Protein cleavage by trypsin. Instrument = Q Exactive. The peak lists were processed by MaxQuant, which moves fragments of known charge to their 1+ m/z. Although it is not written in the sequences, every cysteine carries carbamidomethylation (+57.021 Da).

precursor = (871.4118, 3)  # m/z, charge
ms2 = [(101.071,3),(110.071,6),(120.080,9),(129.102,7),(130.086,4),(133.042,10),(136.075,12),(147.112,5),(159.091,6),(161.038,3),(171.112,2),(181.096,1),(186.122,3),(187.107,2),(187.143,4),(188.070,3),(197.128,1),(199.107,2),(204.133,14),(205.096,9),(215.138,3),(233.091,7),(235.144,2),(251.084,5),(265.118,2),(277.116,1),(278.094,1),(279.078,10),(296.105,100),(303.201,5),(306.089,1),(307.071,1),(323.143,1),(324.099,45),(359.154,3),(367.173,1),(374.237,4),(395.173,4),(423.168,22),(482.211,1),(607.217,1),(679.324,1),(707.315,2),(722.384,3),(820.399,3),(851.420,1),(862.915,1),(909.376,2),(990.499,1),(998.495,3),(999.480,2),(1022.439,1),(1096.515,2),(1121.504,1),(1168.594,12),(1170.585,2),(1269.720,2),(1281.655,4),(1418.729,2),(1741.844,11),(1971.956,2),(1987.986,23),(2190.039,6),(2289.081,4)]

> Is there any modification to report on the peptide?
No reportable modification.

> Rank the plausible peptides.
CYVSDPTWANHIGIFEGSGFAVGK
Match confidence: very strong
Runners-up: none in contention

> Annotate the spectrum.
110.071 -> immonium H; 120.080 -> immonium F; 129.102 -> y1-H2O; 130.086 -> y1-NH3; 133.042 -> a1; 136.075 -> immonium Y; 147.112 -> y1; 159.091 -> immonium W; 171.112 -> internal-IG; 181.096 -> internal-PT-H2O; 186.122 -> y2-H2O; 187.107 -> y2-NH3; 199.107 -> internal-PT; 204.133 -> y2; 205.096 -> internal-GF; 277.116 -> internal-FE; 296.105 -> a2; 303.201 -> y3; 306.089 -> b2-H2O; 323.143 -> internal-ANH; 324.099 -> b2; 374.237 -> y4; 395.173 -> a3; 423.168 -> b3; 607.217 -> b5-H2O; 722.384 -> y8; 851.420 -> y9; 998.495 -> y10; 1168.594 -> y12; 1418.729 -> y14; 1987.986 -> y19; 2190.039 -> y21

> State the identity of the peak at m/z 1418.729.
The identity of the m/z 1418.729 peak is y14: the last 14 residues (HIGIFEGSGFAVGK), charge 1+.

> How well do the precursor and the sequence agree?
theoretical_mz=871.4128; error=-1.1 ppm.

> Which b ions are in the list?
b2 and b3.

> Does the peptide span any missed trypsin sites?
Zero missed sites.